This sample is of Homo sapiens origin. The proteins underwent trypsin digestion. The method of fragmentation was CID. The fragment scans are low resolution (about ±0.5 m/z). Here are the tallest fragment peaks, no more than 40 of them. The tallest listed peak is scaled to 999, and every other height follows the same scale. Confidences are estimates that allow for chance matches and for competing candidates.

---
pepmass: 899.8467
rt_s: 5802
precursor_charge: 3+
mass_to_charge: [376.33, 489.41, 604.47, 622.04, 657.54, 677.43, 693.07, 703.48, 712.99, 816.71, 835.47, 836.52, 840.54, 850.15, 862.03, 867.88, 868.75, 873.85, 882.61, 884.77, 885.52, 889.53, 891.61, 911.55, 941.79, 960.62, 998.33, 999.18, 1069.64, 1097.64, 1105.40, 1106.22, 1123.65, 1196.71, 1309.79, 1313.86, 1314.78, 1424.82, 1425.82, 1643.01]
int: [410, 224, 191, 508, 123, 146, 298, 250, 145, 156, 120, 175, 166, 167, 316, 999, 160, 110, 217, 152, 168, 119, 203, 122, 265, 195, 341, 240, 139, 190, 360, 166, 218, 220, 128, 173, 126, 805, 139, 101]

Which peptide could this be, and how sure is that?
[+229.1629]-EEAK[+229.1629]PGGDAAPSEALLVDIK[+229.1629] (confidence 0.99)

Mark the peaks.
- b8²⁺, 622.04
- y1, 376.33
- b18²⁺, 1105.40
- b16²⁺, 998.33
- b10²⁺ or y11²⁺, 693.07
- b15²⁺, 941.79
- y4, 703.48
- y2, 489.41
- y16-H2O²⁺, 882.61
- y16²⁺, 891.61
- y3, 604.47
- y10 or b9, 1313.86
- b13-H2O²⁺, 840.54
- y5, 816.71
- y10²⁺ or b9²⁺, 657.54

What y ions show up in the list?
y1, y2, y3, y4, y5 and y16.